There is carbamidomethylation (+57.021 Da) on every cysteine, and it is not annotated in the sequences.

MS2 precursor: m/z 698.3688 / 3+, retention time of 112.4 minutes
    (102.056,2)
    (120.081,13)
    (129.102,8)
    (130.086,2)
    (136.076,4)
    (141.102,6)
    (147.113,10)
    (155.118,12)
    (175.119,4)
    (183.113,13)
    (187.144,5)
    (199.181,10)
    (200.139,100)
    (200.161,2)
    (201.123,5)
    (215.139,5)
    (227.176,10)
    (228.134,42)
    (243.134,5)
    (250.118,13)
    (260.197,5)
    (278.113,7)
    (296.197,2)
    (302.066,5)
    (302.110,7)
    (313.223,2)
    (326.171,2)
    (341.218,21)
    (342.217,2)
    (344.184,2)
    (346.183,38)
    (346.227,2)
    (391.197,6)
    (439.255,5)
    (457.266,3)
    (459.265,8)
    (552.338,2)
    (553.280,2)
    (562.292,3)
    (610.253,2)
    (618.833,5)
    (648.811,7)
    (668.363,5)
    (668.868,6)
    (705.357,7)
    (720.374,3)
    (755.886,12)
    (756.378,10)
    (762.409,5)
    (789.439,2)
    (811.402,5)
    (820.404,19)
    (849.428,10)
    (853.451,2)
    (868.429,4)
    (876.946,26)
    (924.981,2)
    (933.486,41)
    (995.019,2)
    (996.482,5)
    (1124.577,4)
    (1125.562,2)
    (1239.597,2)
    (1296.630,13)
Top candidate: NILLETIGDKFEQW[Dioxidation]NLK
How sure: strong
Not ruled out: none
Elemental formula: C95H149N23O30
Calculated mass: 2092.0841 Da
Precursor mass error: +0.2 ppm
Share of listed intensity explained: 68%
Bond coverage: 12 of 16
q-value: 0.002
Neutral mass: 2092.085 Da
Order taken from the database: N1-I2, F11-E12, Q13-N15
Marked peaks: 147.11 (y1) | 260.20 (y2) | 720.37 (y5) | 996.48 (y7) | 1124.58 (y8) | 1239.60 (y9) | 1296.63 (y10) | 648.81 (y10^2+) | 705.36 (y11^2+) | 755.89 (y12^2+) | 820.40 (y13^2+) | 876.95 (y14^2+) | 933.49 (y15^2+) | 228.13 (b2) | 341.22 (b3) | 129.10 (y1-18) | 130.09 (y1-17) | 811.40 (y13-18^2+) | 868.43 (y14-17^2+) | 924.98 (y15-17^2+) | 200.14 (a2) | 313.22 (a3) | 187.14 (internal-TI-28) | 199.18 (internal-IL-28) | 215.14 (internal-TI) | 227.18 (internal-IL) | 243.13 (internal-LE) | 326.17 (internal-LET-18) | 344.18 (internal-LET) | 391.20 (internal-DKF) | 457.27 (internal-LLET) | 102.06 (imm. E) | 120.08 (imm. F)

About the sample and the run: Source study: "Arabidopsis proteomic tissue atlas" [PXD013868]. Taxon: Arabidopsis thaliana. Experimental condition: strain: Columbia-0; genotype: wild type. The peptides result from digestion with trypsin. Fragmentation by HCD; spectra measured on Q Exactive HF.